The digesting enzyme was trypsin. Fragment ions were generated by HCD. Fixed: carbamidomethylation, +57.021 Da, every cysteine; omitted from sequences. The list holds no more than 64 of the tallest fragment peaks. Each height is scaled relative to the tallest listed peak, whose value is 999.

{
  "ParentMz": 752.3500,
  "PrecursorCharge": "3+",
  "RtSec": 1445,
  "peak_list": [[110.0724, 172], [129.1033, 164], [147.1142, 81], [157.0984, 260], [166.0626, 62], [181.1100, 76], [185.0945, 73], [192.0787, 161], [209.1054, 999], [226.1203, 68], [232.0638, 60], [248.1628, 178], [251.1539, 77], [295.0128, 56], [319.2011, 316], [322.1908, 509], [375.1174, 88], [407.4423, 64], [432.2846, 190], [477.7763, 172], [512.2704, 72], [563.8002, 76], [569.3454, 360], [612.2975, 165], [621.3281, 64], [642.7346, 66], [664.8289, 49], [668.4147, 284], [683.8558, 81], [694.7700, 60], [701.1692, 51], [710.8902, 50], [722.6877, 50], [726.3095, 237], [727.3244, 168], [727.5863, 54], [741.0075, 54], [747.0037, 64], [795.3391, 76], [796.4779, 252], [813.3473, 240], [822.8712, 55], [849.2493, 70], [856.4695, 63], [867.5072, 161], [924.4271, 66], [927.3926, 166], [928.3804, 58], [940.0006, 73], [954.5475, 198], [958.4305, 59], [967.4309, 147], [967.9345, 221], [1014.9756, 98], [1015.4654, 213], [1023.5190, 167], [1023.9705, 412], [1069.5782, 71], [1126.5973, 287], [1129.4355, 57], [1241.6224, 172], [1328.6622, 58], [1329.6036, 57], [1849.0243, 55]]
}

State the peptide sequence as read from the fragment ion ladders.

With a charge of 3+, the precursor at m/z 752.3500 amounts to 2254.028 Da as a neutral molecule.

y series, C-terminal end first, starting from the mass of water plus a proton (19.018):
y1 147.1142: +128.0964 = K
y2 248.1628: +101.0486 = T
y3 319.2011: +71.0383 = A
y4 432.2846: +113.0835 = L/I
y5 569.3454: +137.0608 = H
y6 668.4147: +99.0693 = V
y7 796.4779: +128.0632 = Q
y8 867.5072: +71.0293 = A
y9 954.5475: +87.0403 = S
y10 1069.5782: +115.0307 = D
y11 1126.5973: +57.0191 = G
y12 1241.6224: +115.0251 = perhaps D
y13 1328.6622: +87.0398 = S
Subtracting the last y ion from MH+: 926.37 = a stretch that the mass alone does not identify

b series, N-terminal residue first, counted from a proton (1.007):
b2 209.1054: +208.0981 = a gap consistent with A + H
b3 322.1908: +113.0854 = L/I
b 726.3095: +404.1187 = a stretch that the mass alone does not identify
b 813.3473: +87.0378 = S
b 927.3926: +114.0453 = N
b 1129.4355: +202.0429 = a gap consistent with D + S

Reading, N- to C-terminus: (208.0981 Da)L(404.1187 Da)SNS(115.0251 Da)GDSAQVHLATK (unresolved stretches are given as masses). Mass does not tell L from I, so L stands for either.

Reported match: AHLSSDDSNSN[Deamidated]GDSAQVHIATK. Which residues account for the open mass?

- AH: calculated 208.096, observed 208.0981
- SSDD: calculated 404.118, observed 404.1187
- N[Deamidated]: calculated 115.027, observed 115.0251
Peptide mass: 2254.010 Da (calculated).

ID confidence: very strong
Matched peaks: 110.0724 -> immonium H, 129.1033 -> y1-H2O, 147.1142 -> y1, 181.1100 -> a2, 209.1054 -> b2, 248.1628 -> y2, 251.1539 -> internal HL, 319.2011 -> y3, 322.1908 -> b3, 375.1174 -> internal SN[Deamidated]GD, 432.2846 -> y4, 477.7763 -> y9 2+, 563.8002 -> y11 2+, 569.3454 -> y5, 642.7346 -> b13-NH3 2+, 664.8289 -> y13 2+, 668.4147 -> y6, 694.7700 -> b14 2+, 726.3095 -> b7, 795.3391 -> b8-H2O, 796.4779 -> y7, 813.3473 -> b8, 867.5072 -> y8, 927.3926 -> b9, 954.5475 -> y9, 958.4305 -> y19-H2O 2+, 967.4309 -> y19 2+, 967.9345 -> y19 2+ M+1, 1014.9756 -> y20-H2O 2+, 1015.4654 -> y20-NH3 2+, 1023.9705 -> y20 2+, 1069.5782 -> y10, 1126.5973 -> y11, 1129.4355 -> b11, 1241.6224 -> y12, 1328.6622 -> y13